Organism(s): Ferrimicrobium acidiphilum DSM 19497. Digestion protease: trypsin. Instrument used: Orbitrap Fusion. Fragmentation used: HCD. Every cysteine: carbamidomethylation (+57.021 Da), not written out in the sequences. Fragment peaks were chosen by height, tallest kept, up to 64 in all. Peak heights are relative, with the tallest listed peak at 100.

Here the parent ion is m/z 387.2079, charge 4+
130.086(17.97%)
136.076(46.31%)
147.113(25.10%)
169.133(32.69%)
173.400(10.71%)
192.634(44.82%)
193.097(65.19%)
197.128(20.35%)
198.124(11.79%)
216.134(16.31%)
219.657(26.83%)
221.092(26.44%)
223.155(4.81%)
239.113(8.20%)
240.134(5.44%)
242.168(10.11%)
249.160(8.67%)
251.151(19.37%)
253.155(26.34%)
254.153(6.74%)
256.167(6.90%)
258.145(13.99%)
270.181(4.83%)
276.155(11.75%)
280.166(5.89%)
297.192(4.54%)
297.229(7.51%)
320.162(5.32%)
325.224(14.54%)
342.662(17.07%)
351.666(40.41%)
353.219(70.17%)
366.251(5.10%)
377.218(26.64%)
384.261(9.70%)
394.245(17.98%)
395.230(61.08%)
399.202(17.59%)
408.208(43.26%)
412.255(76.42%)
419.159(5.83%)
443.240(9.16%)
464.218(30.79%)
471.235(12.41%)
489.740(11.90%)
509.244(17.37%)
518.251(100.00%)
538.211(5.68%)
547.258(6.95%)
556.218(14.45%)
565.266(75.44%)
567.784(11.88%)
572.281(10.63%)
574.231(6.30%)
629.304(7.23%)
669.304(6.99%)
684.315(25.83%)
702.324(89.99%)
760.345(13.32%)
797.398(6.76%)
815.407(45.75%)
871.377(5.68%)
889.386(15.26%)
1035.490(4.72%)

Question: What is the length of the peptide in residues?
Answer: The peptide is 14 residues long.

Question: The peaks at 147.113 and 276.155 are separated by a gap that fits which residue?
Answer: The gap amounts to 129.042; the matching residue is glutamate (E) at residue mass 129.043.

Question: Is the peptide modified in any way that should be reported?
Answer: No modifications to list.

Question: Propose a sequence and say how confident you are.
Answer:
- SKPVVGYLHTGMEK (0.99)

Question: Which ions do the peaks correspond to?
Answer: y(1) 147.113, y(2) 276.155, y(4) 464.218, y(5) 565.266, y(6) 702.324, y(6)^2 351.666, y(7) 815.407, y(7)^2 408.208, y(8)^2 489.740, y(9) 1035.490, y(9)^2 518.251, y(10)^2 567.784, b(2) 216.134, b(4) 412.255, b(5)^2 256.167, y(1)-NH3 130.086, y(2)-H2O 258.145, y(5)-H2O 547.258, y(6)-H2O 684.315, y(6)-H2O^2 342.662, y(7)-H2O 797.398, y(7)-H2O^2 399.202, y(9)-H2O^2 509.244, b(2)-H2O 198.124, b(4)-H2O 394.245, b(4)-NH3 395.230, a(4) 384.261, internal PV-CO 169.133, internal GY-CO 193.097, internal PV 197.128, internal GY 221.092, internal LH-CO 223.155, internal HT 239.113, internal LH 251.151, internal VGY 320.162, internal KPV 325.224, internal PVVG 353.219, internal TGME 419.159, internal GYLH 471.235, Imm-Y 136.076